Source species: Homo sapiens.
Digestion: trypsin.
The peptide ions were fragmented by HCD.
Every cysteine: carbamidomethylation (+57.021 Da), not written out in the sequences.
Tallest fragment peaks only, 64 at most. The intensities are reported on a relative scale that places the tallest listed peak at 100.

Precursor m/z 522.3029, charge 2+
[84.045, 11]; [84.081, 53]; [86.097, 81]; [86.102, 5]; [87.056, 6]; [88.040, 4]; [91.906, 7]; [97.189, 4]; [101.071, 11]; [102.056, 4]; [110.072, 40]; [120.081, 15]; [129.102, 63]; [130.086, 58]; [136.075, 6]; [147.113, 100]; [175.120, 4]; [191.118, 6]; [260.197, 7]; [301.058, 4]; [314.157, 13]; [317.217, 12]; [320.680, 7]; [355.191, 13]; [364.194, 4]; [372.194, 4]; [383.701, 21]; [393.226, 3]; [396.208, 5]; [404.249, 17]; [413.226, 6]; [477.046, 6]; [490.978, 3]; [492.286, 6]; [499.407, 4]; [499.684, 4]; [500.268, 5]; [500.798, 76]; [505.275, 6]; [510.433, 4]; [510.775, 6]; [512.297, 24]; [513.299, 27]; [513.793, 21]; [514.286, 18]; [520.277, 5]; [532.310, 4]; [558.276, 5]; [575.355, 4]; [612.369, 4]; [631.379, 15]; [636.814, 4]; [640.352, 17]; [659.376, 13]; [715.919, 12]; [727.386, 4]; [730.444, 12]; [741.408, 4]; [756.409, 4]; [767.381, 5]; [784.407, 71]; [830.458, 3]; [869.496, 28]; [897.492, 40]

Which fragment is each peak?
imm Q-NH3: 84.045
imm K-NH3: 84.081
imm L/I: 86.097
imm N: 87.056
imm Q: 101.071
y1-H2O: 129.102
y1-NH3: 130.086
y1: 147.113
y2: 260.197
b2: 314.157
y3: 317.217
b5++: 320.680
b6-H2O++: 355.191
b6++: 364.194
b7-H2O++: 383.701
y4: 404.249
b3: 413.226
b4: 512.297
parent-H2O++: 513.299
parent-NH3++: 513.793
y5: 532.310
y6: 631.379
b5: 640.352
b6: 727.386
y7: 730.444
a7: 756.409
b7-NH3: 767.381
b7: 784.407
a8: 869.496
b8: 897.492

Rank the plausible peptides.
- (carb)-NRVVQSGIK, firm, 99%

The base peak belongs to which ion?
m/z 147.113 is due to y1, that is, the last residue (K), charge 1+.